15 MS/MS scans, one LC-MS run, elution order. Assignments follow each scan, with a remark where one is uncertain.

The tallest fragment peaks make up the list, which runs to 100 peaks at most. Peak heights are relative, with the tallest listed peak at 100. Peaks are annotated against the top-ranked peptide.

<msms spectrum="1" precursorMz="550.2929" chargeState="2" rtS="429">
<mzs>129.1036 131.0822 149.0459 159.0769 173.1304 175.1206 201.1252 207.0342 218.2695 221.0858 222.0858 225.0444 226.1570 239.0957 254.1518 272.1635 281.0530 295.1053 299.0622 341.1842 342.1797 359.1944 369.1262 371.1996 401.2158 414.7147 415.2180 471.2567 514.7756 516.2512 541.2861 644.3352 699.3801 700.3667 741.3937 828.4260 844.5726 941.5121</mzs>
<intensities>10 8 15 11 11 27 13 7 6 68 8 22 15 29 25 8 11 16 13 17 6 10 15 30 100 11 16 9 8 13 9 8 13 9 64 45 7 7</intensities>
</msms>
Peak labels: 131.0822 = a2, 159.0769 = b2, 173.1304 = int(SL-28), 175.1206 = y1, 201.1252 = int(SL), 226.1570 = int(PK), 254.1518 = b3-18, 272.1635 = b3, 341.1842 = b4-18, 359.1944 = b4, 371.1996 = y6^2, 401.2158 = y3, 414.7147 = y7^2, 471.2567 = y8^2, 514.7756 = y9^2, 516.2512 = y4, 541.2861 = p-18^2, 644.3352 = y5, 699.3801 = b7, 741.3937 = y6, 828.4260 = y7, 941.5121 = y8
Hits:
#1 ASLSPKDPER, 99%
PTMs: none
Formula: C46H78N14O17
Mass error: +3.9 ppm
Bond coverage: 8 of 9
Organism: Saccharomyces cerevisiae

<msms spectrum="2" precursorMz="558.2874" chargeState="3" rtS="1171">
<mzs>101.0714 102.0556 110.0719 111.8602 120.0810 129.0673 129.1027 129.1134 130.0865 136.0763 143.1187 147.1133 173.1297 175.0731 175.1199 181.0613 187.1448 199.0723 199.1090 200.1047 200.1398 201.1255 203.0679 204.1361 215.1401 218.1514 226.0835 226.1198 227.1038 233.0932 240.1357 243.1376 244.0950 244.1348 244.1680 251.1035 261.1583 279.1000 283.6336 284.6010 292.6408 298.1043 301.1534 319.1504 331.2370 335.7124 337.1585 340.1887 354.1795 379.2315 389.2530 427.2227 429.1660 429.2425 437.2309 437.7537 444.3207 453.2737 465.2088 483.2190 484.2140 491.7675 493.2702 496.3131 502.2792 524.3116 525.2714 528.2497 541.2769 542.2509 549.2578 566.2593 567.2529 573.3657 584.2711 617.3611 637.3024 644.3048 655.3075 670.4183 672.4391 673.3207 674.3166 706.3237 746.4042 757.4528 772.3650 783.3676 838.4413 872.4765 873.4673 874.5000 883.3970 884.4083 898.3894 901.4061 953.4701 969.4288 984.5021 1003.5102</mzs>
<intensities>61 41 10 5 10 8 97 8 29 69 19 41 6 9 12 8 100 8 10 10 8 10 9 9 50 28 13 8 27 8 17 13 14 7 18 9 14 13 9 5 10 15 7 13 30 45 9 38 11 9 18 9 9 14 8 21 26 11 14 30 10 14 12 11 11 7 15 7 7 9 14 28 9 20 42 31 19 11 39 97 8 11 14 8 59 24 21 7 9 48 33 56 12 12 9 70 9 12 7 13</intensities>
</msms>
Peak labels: 101.0714 = immonium Q, 102.0556 = a1, 129.1027 = y1-18, 130.0865 = y1-17, 147.1133 = y1, 200.1398 = y2-18, 201.1255 = y2-17, 218.1514 = y2, 226.0835 = b2-18, 244.0950 = b2, 292.6408 = b5-18^2, 301.1534 = int(TAQ), 331.2370 = y3, 335.7124 = y6^2, 340.1887 = int(PEL), 354.1795 = b3-18, 379.2315 = y7^2, 427.2227 = int(SPEL), 429.1660 = int(DSPE), 444.3207 = y4, 453.2737 = int(PELL), 483.2190 = b4-18, 491.7675 = y9-18^2, 524.3116 = int(PELLA), 573.3657 = y5, 584.2711 = b5-18, 655.3075 = b6-18, 670.4183 = y6, 673.3207 = b6, 757.4528 = y7, 783.3676 = b7-18, 872.4765 = y8, 898.3894 = b8-18
Hits:
#1 Q[+0.9840]NKETAQDSPELLAK, 65%
#2 QN[+0.9840]KETAQDSPELLAK, 20%
Organism: Saccharomyces cerevisiae

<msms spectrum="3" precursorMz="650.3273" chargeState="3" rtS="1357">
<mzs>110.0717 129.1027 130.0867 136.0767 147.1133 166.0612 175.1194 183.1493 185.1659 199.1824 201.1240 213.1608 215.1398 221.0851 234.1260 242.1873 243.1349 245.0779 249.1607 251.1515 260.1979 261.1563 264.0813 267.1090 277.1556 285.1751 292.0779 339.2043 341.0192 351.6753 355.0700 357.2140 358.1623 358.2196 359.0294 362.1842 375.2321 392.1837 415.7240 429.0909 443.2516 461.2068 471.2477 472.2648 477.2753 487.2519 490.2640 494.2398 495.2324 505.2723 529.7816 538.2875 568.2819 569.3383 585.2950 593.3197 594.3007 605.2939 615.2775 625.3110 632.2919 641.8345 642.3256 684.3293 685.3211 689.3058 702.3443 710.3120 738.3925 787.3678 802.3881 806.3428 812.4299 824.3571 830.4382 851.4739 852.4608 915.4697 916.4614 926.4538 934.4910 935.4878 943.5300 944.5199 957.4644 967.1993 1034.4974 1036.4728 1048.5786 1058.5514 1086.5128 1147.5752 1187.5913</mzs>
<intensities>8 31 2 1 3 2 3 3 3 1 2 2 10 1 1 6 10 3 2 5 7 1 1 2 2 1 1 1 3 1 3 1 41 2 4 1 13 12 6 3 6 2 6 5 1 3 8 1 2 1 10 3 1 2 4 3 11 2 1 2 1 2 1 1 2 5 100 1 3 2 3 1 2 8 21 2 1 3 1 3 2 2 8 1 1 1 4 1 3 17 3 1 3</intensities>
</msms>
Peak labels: 110.0717 = immonium H, 129.1027 = y1-18, 130.0867 = y1-17, 147.1133 = y1, 261.1563 = y3, 267.1090 = b2, 362.1842 = b3-18, 461.2068 = b9^2, 494.2398 = b4, 568.2819 = y6-64, 625.3110 = y7-64, 632.2919 = y6, 689.3058 = y7, 710.3120 = b6, 738.3925 = y8-64, 802.3881 = y8, 806.3428 = b8-18, 824.3571 = b8, 851.4739 = y9-64, 915.4697 = y9, 1034.4974 = b10, 1147.5752 = b11
Hits:
#1 HELNTN[+0.9840]GGPIIIGHSM[+15.9949]GGK, 85%
PTMs: deamidation on N6 and oxidation on M16
Formula: C82H133N25O28S
Mass error: +6.6 ppm
Bond coverage: 11 of 18
Organism: Saccharomyces cerevisiae

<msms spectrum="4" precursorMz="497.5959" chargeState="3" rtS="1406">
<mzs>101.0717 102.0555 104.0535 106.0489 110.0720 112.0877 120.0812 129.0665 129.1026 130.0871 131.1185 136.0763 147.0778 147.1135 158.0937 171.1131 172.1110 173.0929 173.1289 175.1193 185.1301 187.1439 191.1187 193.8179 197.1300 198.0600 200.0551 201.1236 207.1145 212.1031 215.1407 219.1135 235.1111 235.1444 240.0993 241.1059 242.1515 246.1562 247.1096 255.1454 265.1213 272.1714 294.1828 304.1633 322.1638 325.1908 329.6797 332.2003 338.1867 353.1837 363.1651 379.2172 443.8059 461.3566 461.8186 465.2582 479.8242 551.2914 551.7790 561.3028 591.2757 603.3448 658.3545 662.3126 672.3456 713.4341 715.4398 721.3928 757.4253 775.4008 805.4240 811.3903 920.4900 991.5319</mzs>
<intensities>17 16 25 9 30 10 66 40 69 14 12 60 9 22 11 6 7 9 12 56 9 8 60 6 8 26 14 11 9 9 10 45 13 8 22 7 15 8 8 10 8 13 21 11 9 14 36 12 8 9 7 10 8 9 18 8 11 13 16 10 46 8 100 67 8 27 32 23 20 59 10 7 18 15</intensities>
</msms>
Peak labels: 101.0717 = immonium Q, 102.0555 = a1, 112.0877 = immonium R-17, 136.0763 = immonium Y, 158.0937 = y1-17, 175.1193 = y1, 240.0993 = b2-18, 304.1633 = y2, 329.6797 = y5^2, 353.1837 = b3-18, 379.2172 = y6^2, 551.2914 = y9-18^2, 551.7790 = y9-17^2, 561.3028 = y4, 658.3545 = y5, 672.3456 = y11-17^2, 757.4253 = y6, 920.4900 = y7, 991.5319 = y8
Hits:
#1 EQIQAYVPKEER at M+1, 99%
PTMs: none
Formula: C65H104N18O22
Bond coverage: 7 of 11
Organism: Saccharomyces cerevisiae

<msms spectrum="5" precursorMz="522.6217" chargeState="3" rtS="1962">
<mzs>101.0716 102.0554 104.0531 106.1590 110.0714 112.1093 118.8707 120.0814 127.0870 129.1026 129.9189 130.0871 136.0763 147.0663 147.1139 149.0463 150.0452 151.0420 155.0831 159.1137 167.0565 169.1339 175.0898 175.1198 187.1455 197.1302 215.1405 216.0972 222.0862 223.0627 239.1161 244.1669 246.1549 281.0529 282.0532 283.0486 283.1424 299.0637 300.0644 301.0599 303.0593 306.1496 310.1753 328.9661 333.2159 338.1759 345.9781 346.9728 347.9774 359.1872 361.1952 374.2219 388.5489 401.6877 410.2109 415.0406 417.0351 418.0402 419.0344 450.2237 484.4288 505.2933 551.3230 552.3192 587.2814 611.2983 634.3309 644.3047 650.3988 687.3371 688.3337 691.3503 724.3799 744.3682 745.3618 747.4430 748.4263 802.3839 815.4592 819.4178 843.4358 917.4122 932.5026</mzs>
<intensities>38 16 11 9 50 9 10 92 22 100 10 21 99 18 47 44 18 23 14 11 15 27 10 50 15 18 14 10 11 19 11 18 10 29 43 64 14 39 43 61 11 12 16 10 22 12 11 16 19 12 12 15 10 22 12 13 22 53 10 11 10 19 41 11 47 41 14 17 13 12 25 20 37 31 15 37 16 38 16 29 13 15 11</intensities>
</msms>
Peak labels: 101.0716 = immonium Q, 110.0714 = immonium H, 120.0814 = immonium F, 127.0870 = a2, 129.1026 = y1-18, 130.0871 = y1-17, 147.1139 = y1, 155.0831 = b2, 283.1424 = b3, 306.1496 = int(FAS), 333.2159 = y3, 374.2219 = y7^2, 410.2109 = b8^2, 450.2237 = b9-17^2, 551.3230 = y5, 634.3309 = b6, 650.3988 = y6, 691.3503 = b7, 747.4430 = y7, 802.3839 = b8-17, 819.4178 = b8
Hits:
#1 [+26.0157]-AGQTHLGQPVFASVK, 80%

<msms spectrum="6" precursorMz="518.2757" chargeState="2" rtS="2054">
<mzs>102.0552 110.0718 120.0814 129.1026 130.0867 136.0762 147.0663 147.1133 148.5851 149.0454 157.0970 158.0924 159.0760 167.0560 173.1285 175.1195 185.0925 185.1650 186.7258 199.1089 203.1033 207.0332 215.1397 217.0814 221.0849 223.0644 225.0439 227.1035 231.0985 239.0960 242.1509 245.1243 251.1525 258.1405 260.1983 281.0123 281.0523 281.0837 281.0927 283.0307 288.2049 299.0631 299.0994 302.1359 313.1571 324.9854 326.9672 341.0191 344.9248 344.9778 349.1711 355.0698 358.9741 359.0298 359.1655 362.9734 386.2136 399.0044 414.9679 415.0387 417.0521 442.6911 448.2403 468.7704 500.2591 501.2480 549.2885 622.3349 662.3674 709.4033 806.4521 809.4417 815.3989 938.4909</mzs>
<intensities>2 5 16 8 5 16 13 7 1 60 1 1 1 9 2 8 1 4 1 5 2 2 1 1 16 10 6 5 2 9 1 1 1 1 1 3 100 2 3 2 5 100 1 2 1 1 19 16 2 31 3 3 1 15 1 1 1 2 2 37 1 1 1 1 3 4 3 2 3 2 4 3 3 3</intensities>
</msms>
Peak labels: 102.0552 = immonium E, 120.0814 = immonium F, 129.1026 = y1-18, 130.0867 = y1-17, 147.1133 = y1, 199.1089 = a2, 227.1035 = b2, 349.1711 = y3, 448.2403 = y4, 549.2885 = y5, 662.3674 = y6, 809.4417 = y7, 938.4909 = y8
Hits:
#1 PEFITVSDK, 90%
PTMs: none
Formula: C47H74N10O16
Mass error: +8.1 ppm
Bond coverage: 7 of 8
Organism: Saccharomyces cerevisiae

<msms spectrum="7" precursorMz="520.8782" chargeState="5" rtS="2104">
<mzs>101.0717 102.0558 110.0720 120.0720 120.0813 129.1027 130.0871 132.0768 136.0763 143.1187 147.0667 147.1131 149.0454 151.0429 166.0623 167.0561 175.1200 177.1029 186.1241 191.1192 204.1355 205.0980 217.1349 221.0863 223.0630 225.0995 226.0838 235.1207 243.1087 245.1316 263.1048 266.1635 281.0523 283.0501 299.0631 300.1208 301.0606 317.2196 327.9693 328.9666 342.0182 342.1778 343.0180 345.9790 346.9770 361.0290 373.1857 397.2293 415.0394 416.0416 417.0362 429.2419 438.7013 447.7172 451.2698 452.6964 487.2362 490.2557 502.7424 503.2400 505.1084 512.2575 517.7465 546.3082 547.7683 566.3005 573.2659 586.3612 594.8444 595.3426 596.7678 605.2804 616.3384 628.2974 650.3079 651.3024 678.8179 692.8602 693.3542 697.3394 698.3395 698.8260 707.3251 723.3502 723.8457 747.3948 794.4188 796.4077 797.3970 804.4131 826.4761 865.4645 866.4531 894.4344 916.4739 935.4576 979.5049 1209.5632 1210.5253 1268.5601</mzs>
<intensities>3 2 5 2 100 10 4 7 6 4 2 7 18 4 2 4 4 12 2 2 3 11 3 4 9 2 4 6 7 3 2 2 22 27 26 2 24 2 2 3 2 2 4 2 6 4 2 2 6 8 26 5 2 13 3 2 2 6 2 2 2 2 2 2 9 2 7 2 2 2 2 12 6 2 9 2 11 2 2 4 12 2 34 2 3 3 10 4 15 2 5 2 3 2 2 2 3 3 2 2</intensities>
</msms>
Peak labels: no assignments
Hits: not identified

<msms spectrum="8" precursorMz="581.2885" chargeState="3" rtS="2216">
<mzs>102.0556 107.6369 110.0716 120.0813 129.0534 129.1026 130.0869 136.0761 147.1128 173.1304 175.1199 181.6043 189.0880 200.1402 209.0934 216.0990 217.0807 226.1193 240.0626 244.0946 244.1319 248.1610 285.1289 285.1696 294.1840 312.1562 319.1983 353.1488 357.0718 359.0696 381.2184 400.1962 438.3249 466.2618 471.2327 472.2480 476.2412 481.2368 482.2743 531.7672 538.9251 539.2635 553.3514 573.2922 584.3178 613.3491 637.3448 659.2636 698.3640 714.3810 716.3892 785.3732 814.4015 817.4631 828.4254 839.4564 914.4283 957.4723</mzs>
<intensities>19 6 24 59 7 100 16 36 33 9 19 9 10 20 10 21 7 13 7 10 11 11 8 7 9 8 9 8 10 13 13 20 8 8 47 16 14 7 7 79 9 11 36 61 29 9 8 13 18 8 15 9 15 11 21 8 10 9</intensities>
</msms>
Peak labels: 102.0556 = immonium E, 120.0813 = immonium F, 129.1026 = y1-18, 130.0869 = y1-17, 147.1128 = y1, 248.1610 = y2, 285.1696 = b2, 319.1983 = y3, 400.1962 = b3, 466.2618 = y4, 471.2327 = b4, 584.3178 = b5, 698.3640 = b6, 714.3810 = y6, 828.4254 = y7, 914.4283 = b8, 957.4723 = y8
Hits:
#1 RQN[+0.9840]AINSENTFFATK, 95%
PTMs: deamidation on N3
Formula: C75H116N22O26
Mass error: +0.3 ppm
Bond coverage: 12 of 14
Organism: Saccharomyces cerevisiae

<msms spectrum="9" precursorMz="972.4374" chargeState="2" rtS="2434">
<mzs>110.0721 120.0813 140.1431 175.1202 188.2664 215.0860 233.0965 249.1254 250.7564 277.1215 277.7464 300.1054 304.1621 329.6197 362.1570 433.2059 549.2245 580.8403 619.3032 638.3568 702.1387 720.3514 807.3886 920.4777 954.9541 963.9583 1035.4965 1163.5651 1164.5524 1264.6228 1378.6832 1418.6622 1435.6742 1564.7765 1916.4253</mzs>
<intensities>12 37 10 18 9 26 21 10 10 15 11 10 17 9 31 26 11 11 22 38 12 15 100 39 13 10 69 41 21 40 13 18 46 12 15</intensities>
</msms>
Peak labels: 120.0813 = immonium F, 175.1202 = y1, 215.0860 = b2-18, 233.0965 = b2, 249.1254 = int(TF), 277.1215 = int(FE), 304.1621 = y2, 362.1570 = b3-18, 433.2059 = y3, 619.3032 = y5, 720.3514 = y6, 807.3886 = y7, 920.4777 = y8, 1035.4965 = y9, 1163.5651 = y10, 1264.6228 = y11, 1418.6622 = y13-17, 1435.6742 = y13
Hits:
#1 MTFEGNTQDISTSVEER, 99%
PTMs: none
Formula: C79H126N22O33S
Mass error: +1.2 ppm
Bond coverage: 12 of 16
Organism: Saccharomyces cerevisiae

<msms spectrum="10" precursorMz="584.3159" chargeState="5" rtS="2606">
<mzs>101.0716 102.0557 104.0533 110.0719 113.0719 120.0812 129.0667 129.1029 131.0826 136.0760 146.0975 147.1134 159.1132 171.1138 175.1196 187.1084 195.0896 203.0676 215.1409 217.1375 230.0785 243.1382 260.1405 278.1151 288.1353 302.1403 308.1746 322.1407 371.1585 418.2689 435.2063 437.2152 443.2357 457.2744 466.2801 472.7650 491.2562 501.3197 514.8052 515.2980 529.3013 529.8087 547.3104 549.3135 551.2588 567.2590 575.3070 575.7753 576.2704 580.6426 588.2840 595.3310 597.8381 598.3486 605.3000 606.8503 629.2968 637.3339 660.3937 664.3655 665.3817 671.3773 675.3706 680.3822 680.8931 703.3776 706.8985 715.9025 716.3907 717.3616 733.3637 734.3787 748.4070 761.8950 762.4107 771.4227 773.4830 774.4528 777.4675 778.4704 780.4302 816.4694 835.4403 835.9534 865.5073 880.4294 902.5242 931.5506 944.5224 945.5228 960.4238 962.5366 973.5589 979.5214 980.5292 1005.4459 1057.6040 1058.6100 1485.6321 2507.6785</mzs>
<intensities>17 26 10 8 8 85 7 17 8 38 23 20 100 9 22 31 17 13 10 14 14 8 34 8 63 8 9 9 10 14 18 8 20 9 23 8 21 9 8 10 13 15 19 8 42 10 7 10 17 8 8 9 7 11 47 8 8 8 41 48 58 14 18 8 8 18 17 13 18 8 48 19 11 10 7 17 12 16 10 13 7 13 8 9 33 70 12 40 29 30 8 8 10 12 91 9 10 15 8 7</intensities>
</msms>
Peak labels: no assignments
Hits: none found

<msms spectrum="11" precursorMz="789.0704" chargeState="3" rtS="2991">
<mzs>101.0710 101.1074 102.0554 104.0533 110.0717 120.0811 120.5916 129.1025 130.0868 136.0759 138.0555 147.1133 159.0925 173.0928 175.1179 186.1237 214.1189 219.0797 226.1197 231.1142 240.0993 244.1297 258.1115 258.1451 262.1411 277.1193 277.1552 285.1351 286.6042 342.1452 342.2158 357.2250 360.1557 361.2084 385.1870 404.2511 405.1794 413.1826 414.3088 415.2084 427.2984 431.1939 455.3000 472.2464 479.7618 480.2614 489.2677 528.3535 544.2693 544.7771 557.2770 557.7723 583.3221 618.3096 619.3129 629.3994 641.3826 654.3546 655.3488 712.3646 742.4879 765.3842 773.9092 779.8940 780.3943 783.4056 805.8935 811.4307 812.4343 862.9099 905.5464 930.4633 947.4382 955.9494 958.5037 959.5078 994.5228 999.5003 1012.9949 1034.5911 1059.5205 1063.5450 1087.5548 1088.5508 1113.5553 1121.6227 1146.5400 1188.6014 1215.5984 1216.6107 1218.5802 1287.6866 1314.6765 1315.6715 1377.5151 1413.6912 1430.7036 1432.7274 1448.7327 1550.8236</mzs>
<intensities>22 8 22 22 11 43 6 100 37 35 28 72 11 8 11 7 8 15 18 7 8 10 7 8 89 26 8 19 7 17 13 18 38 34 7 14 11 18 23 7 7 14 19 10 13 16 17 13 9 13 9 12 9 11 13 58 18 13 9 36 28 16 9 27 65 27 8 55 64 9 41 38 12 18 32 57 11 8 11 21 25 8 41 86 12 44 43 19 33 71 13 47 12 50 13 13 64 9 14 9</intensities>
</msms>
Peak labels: 101.1074 = a1, 102.0554 = immonium E, 104.0533 = immonium M, 129.1025 = y1-18, 130.0868 = y1-17, 136.0759 = immonium Y, 147.1133 = y1, 159.0925 = immonium W, 226.1197 = b2-17, 342.2158 = b3, 414.3088 = y3, 455.3000 = b4, 528.3535 = y4, 557.2770 = b9^2, 629.3994 = y5, 641.3826 = b5, 742.4879 = y6, 783.4056 = p-17^3, 862.9099 = y14^2, 905.5464 = y7, 947.4382 = y15-17^2, 955.9494 = y15^2, 999.5003 = b8, 1034.5911 = y8, 1121.6227 = y9
Hits:
#1 KNVLWDENNMSEYLTNPK[+42.0470]K, 90%
PTMs: trimethylation on K18
Formula: C105H165N27O33S
Mass error: +4.6 ppm
Bond coverage: 13 of 18
Organism: Saccharomyces cerevisiae

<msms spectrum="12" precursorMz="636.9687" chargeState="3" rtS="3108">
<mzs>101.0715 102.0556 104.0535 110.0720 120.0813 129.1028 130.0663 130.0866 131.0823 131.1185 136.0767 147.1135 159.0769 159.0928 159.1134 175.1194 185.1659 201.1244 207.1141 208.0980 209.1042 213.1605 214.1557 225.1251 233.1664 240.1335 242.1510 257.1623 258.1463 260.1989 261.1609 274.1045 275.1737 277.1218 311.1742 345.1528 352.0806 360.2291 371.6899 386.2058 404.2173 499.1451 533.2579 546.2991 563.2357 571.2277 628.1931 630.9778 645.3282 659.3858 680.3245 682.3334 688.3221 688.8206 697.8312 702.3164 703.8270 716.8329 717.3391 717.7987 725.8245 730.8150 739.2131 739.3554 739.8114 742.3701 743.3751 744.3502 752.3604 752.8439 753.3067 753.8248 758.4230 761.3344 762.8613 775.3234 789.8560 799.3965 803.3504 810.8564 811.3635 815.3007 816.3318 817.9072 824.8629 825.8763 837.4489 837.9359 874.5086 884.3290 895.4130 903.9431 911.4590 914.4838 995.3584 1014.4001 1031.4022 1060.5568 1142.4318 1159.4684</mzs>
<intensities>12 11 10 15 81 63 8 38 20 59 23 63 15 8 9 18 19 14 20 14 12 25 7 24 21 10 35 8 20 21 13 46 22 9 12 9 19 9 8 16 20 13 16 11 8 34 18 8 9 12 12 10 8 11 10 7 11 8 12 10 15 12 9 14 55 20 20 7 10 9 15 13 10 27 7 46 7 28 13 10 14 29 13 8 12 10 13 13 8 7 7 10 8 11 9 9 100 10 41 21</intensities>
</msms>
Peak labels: 101.0715 = immonium Q, 102.0556 = immonium E, 120.0813 = immonium F, 129.1028 = y1-18, 130.0866 = y1-17, 147.1135 = y1, 257.1623 = y2-18, 258.1463 = y2-17, 275.1737 = y2, 386.2058 = y3-18, 404.2173 = y3, 533.2579 = y4, 680.3245 = y5, 688.8206 = b12^2, 744.3502 = b13-18^2, 895.4130 = y15-18^2
Hits:
#1 TPKTQLEN[+0.9840]SDNFEEQK, 35%
#2 TPKTQLENSDN[+0.9840]FEEQK, 20%
#3 TPKTQ[+0.9840]LENSDNFEEQK, 10%

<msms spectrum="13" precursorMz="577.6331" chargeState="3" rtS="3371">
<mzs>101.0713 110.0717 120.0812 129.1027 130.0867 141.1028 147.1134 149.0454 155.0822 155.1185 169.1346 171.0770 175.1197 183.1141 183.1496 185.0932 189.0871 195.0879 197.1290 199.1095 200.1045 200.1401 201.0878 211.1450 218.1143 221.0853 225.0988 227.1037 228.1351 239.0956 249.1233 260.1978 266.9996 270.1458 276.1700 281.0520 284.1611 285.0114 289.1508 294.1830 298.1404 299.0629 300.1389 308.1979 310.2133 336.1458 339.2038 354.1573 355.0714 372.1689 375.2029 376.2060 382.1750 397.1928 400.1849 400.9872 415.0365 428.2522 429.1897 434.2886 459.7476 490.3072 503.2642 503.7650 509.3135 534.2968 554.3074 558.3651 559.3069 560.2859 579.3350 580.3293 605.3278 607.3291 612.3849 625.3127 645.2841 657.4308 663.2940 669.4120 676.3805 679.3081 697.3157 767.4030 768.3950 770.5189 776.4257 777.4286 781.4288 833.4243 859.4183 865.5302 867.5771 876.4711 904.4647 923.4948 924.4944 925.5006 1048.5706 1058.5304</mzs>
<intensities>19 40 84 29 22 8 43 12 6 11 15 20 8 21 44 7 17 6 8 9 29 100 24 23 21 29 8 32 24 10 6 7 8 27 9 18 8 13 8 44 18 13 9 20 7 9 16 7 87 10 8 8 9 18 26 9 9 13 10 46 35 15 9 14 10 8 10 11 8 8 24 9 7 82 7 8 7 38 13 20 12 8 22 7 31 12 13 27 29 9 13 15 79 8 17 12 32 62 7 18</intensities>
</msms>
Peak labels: 101.0713 = immonium Q, 200.1045 = y2-18, 201.0878 = y2-17, 218.1143 = y2, 300.1389 = b3, 397.1928 = b4, 428.2522 = y4, 579.3350 = a6, 607.3291 = b6, 833.4243 = b8, 876.4711 = a9, 904.4647 = b9
Hits:
#1 PMAPPLPEAPSSQPLQA, 90%
PTMs: none
Formula: C77H123N19O24S
Mass error: +3.8 ppm
Bond coverage: 7 of 16
Organism: Saccharomyces cerevisiae

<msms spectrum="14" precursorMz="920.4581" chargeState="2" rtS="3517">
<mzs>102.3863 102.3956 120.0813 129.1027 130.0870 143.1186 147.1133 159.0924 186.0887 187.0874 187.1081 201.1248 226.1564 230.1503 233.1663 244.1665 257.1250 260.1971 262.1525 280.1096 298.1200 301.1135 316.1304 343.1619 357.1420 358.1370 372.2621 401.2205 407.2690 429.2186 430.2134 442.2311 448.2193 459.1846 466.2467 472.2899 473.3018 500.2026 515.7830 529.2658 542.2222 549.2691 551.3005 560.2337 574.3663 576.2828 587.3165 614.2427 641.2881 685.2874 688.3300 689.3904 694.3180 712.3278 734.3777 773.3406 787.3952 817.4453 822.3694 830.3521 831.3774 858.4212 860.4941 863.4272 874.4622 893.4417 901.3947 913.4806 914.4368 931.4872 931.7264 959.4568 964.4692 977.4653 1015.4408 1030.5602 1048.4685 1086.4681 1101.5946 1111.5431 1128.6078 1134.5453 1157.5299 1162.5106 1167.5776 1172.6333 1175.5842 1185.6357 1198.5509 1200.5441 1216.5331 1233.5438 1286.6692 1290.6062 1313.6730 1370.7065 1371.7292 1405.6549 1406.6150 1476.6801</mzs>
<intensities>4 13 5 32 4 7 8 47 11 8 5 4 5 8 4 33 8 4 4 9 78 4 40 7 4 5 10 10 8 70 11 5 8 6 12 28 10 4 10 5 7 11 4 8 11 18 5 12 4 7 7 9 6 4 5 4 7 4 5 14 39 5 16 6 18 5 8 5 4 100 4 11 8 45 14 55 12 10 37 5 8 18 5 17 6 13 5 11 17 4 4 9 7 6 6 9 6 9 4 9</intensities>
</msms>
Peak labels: 120.0813 = immonium F, 187.1081 = b2, 262.1525 = y2, 472.2899 = y4, 529.2658 = b5, 587.3165 = y5, 734.3777 = y6, 863.4272 = y7, 959.4568 = b9-18, 964.4692 = y8, 977.4653 = b9, 1134.5453 = y10-64, 1198.5509 = y10
Hits:
#1 VSINDISM[+15.9949]TEFDPISR, 60%

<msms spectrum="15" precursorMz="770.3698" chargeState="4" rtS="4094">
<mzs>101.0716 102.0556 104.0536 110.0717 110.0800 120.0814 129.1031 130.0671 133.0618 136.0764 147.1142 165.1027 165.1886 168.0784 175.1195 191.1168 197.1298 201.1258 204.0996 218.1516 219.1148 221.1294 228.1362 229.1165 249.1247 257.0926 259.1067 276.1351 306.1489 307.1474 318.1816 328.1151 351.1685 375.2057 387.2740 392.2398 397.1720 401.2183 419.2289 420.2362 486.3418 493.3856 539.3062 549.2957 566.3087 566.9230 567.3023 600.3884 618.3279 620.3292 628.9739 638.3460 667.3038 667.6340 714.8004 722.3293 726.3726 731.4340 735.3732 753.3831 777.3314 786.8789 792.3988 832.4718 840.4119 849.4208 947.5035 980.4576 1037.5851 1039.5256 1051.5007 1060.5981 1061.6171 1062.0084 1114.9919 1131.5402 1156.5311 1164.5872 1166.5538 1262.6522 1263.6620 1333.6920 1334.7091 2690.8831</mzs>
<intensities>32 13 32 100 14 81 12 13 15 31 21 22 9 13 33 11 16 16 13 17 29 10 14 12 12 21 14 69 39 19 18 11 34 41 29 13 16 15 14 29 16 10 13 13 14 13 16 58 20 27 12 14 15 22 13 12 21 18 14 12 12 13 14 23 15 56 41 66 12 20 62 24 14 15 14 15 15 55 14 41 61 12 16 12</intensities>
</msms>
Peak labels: 101.0716 = a1, 104.0536 = immonium M, 110.0717 = immonium H, 120.0814 = immonium F, 136.0764 = immonium Y, 168.0784 = b2-18, 175.1195 = y1, 306.1489 = int(FAS), 387.2740 = y3, 397.1720 = b4-17, 486.3418 = y4, 600.3884 = y5, 731.4340 = y6, 832.4718 = y7, 947.5035 = y8, 1060.5981 = y9, 1062.0084 = y18^2, 1114.9919 = b20-17^2, 1262.6522 = y11, 1263.6620 = y11 iso1, 1333.6920 = y12
Hits:
#1 QGLDFASVHDSYWTHASDIDTMNVVLR at M+1, 90%
PTMs: none
Formula: C135H201N37O44S
Bond coverage: 11 of 26
Organism: Saccharomyces cerevisiae

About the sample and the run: Sample organism: Saccharomyces cerevisiae. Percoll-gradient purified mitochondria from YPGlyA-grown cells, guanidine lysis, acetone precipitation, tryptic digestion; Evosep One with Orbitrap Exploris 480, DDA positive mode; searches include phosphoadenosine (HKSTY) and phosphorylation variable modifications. The sample: material: mitochondria; genotype: wild type; method: Orbitrap Exploris 480, DDA positive mode. The protein sample was treated with trypsin for digestion. Ions fragmented via HCD.